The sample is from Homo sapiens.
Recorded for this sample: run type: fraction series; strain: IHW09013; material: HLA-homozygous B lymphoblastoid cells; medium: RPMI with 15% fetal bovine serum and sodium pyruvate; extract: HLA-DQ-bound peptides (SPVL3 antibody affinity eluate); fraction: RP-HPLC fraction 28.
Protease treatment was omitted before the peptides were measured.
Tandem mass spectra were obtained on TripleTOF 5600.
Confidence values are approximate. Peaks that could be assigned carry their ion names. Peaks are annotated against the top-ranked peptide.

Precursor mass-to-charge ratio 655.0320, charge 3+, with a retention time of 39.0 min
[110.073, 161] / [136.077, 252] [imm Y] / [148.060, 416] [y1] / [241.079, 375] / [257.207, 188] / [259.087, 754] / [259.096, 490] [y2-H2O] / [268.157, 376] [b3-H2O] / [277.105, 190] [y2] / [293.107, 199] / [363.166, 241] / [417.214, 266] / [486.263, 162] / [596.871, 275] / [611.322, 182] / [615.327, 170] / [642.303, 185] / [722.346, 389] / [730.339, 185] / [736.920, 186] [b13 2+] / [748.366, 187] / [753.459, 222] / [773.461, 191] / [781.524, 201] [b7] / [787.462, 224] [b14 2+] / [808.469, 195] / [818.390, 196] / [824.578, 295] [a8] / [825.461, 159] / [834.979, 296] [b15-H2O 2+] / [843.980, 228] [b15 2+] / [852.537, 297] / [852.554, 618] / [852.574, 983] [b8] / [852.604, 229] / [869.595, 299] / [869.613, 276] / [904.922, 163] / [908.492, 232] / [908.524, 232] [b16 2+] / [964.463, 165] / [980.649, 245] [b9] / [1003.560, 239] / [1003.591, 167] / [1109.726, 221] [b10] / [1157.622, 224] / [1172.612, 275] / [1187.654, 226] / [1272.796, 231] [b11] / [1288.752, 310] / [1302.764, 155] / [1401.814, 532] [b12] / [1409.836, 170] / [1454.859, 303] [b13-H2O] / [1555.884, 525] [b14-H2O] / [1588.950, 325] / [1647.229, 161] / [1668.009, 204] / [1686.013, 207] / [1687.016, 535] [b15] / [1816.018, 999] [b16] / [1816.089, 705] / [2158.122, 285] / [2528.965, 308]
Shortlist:
1. VSVLLRLAKEYEATLEE: 0.99
Modified residues: none; Theoretical neutral mass: 1962.0674 Da; Precursor mass error: +3.5 ppm; Matched intensity: 42%; Backbone bonds with an ion: 10 of 16; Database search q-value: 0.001; Protein: Albumin (ALB, P02769); Taxon: Bos taurus; Precursor neutral mass: 1962.074 Da; Residues the ladder does not order: V1-L7